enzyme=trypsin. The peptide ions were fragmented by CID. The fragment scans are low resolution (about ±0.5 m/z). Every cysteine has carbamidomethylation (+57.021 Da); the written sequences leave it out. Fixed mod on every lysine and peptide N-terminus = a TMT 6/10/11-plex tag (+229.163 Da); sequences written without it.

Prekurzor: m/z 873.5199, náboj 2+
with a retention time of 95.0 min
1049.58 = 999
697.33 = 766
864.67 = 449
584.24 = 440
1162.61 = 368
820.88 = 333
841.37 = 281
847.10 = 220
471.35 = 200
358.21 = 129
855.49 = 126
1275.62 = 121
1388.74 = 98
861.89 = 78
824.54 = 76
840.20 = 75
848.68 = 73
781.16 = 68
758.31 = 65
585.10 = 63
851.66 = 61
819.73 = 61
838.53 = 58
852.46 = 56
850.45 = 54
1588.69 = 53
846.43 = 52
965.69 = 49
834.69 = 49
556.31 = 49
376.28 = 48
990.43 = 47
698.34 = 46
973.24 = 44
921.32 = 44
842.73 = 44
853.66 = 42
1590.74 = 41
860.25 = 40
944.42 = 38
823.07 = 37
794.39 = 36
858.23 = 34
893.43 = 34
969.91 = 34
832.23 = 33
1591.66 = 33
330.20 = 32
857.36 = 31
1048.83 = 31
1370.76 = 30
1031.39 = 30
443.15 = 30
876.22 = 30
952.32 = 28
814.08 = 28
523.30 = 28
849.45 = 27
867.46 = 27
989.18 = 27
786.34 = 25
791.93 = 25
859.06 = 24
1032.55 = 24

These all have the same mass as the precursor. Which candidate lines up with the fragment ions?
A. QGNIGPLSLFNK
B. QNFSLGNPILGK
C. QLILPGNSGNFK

Option C, QLILPGNSGNFK. For the b and y ions, the match counts are 4 for A, 7 for B and 16 for C.

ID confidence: confident, 99%
Assignments:
1049.58,y8
697.33,b4
864.67,prec-H2O^2+
584.24,b3
1162.61,y9
471.35,b2
358.21,b1
1275.62,y10
1388.74,y11
585.10,b3 isotope
851.66,b6
965.69,b7
556.31,a3
376.28,y1
698.34,b4 isotope
794.39,b5
330.20,a1
1031.39,y8-H2O
443.15,a2
952.32,y7
523.30,y2